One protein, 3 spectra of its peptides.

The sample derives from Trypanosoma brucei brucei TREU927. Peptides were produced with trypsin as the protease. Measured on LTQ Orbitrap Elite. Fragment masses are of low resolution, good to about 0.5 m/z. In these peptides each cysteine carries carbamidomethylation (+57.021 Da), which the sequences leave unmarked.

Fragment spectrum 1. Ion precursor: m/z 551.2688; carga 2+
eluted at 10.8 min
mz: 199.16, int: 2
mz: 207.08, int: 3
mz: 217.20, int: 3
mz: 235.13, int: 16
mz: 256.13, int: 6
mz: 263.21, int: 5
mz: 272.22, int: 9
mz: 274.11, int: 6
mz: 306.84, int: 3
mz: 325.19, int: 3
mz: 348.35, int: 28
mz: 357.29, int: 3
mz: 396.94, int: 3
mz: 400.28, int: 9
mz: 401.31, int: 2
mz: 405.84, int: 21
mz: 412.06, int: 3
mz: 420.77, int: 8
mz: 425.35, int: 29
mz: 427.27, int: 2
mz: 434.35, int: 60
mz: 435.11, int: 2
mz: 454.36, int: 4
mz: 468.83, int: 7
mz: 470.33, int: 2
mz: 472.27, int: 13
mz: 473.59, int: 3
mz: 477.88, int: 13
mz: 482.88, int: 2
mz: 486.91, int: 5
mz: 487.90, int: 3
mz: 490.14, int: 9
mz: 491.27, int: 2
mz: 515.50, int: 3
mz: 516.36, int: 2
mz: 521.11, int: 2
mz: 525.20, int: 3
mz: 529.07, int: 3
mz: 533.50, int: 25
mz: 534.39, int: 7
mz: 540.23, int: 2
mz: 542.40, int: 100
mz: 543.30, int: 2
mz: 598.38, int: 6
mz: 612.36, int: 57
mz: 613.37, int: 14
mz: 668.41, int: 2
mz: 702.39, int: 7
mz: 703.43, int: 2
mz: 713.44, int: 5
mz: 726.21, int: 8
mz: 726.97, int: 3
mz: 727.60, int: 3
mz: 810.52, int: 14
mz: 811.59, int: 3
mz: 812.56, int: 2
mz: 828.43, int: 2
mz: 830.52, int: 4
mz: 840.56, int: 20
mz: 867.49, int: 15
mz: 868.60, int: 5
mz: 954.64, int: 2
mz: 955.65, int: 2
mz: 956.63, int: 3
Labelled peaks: 542.40 p-H2O++, 434.35 y_8++, 612.36 y_5, 425.35 y_8-H2O++, 348.35 y_6-H2O++, 405.84 y_7++, 235.13 b_2, 867.49 y_8, 613.37 y_5 iso1, 810.52 y_7, 477.88 y_9++, 472.27 b_5-H2O, 272.22 y_2, 400.28 y_3, 490.14 b_5, 702.39 b_7, 274.11 b_3-H2O, 713.44 y_6, 868.60 y_8 iso1, 830.52 b_8, 207.08 a_2, 306.84 y_5++, 811.59 y_7 iso1, 357.29 y_6++, 217.20 b_2-H2O, 491.27 b_5 iso1, 401.31 y_3 iso1, 703.43 b_7 iso1
Best match: FSGPTPDQPR
Chance of being right: 0.99

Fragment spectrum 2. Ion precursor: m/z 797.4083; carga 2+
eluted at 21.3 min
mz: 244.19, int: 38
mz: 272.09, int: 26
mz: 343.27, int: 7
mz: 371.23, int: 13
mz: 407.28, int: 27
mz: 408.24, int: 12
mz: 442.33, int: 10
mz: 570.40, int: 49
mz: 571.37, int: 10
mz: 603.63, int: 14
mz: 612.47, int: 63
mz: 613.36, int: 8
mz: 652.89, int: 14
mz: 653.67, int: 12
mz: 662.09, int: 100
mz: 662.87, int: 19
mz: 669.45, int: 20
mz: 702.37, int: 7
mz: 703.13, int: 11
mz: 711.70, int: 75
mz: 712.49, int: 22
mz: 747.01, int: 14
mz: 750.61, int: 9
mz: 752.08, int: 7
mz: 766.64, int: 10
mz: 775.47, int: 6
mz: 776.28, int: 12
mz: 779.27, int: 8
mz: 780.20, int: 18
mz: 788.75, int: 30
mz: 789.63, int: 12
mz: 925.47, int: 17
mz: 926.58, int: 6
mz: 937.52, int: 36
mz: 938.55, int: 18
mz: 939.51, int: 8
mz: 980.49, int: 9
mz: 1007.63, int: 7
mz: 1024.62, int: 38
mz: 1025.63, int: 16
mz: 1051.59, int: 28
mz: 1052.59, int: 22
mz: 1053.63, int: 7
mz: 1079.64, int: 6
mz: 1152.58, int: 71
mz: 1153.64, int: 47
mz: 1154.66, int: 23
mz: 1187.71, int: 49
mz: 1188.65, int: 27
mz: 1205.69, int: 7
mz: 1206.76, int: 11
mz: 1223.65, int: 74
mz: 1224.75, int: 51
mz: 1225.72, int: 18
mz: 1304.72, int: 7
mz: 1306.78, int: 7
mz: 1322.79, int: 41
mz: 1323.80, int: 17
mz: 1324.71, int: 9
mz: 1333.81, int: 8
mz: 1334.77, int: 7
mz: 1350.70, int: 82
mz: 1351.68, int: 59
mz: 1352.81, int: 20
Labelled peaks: 662.09 y_11++, 1350.70 b_12, 711.70 y_12++, 1223.65 y_10, 1152.58 y_9, 612.47 y_10++, 1351.68 b_12 iso1, 1224.75 y_10 iso1, 1187.71 b_11, 570.40 y_4, 1153.64 y_9 iso1, 1322.79 y_11, 244.19 y_2 or a_3, 1024.62 b_10, 937.52 y_7, 788.75 p-H2O++, 1051.59 y_8, 1188.65 b_11 iso1, 407.28 y_3, 272.09 b_3, 1052.59 y_8 iso1, 669.45 y_5, 938.55 y_7 iso1, 925.47 b_9, 1323.80 y_11 iso1, 1025.63 b_10 iso1, 747.01 y_13++, 652.89 y_11-H2O++, 371.23 b_4, 571.37 y_4 iso1, 442.33 b_5, 1333.81 b_12-NH3, 702.37 y_12-H2O++, 343.27 a_4, 1205.69 y_10-H2O, 1334.77 b_12-NH3 iso1, 1007.63 b_10-NH3, 1304.72 y_11-H2O, 926.58 b_9 iso1
Best match: TAVVATNHMVYYPK
Chance of being right: 0.99

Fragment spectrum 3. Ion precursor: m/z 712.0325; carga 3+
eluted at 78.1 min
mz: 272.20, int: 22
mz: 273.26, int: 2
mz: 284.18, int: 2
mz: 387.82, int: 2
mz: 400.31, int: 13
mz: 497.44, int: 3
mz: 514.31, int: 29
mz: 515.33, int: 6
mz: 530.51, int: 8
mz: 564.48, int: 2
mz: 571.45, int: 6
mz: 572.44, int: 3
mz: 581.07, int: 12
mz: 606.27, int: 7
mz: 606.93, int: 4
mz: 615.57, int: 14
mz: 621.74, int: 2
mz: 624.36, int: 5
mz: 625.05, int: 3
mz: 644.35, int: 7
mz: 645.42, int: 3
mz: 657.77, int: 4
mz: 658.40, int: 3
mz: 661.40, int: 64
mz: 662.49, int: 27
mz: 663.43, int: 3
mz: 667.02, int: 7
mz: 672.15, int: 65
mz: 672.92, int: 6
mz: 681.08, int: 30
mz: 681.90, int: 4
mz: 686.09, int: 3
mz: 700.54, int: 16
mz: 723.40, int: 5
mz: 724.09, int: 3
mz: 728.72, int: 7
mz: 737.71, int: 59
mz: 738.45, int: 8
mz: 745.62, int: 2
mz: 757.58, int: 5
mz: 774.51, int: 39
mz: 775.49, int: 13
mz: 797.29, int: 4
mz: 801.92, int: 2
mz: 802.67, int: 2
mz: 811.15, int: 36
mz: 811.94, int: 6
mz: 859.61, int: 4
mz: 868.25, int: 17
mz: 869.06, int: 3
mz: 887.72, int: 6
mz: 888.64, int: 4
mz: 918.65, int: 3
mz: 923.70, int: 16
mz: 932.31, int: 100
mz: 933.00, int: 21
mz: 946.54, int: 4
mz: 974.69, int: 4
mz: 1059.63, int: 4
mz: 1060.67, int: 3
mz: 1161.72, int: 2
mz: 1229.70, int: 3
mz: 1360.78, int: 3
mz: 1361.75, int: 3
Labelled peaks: 932.31 b_15++, 672.15 b_11-H2O++, 661.40 y_5, 737.71 b_12++, 774.51 y_6, 811.15 b_13++, 681.08 b_11++, 514.31 y_4, 662.49 y_5 iso1, 272.20 y_2, 868.25 b_14++, 615.57 b_10-H2O++, 775.49 y_6 iso1, 400.31 y_3, 581.07 b_9++, 530.51 b_8++, 644.35 y_5-NH3, 515.33 y_4 iso1, 571.45 b_4, 624.36 b_10++, 1059.63 b_8, 974.69 y_8, 946.54 b_7, 1060.67 b_8 iso1, 1360.78 b_11, 1361.75 b_11 iso1, 645.42 y_5-NH3 iso1, 387.82 y_6++
Best match: RMPWPYDLTSLIFNQPR
Chance of being right: 0.99

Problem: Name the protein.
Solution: 30S Ribosomal protein S17, putative (Tb09.211.2580, Q38DP8).

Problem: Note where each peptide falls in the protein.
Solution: RMPWPYDLTSLIFNQPR (73-89), TAVVATNHMVYYPK (106-119), FSGPTPDQPR (224-233).

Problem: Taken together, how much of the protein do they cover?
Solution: Residue count: 41 covered of 307 total (13%).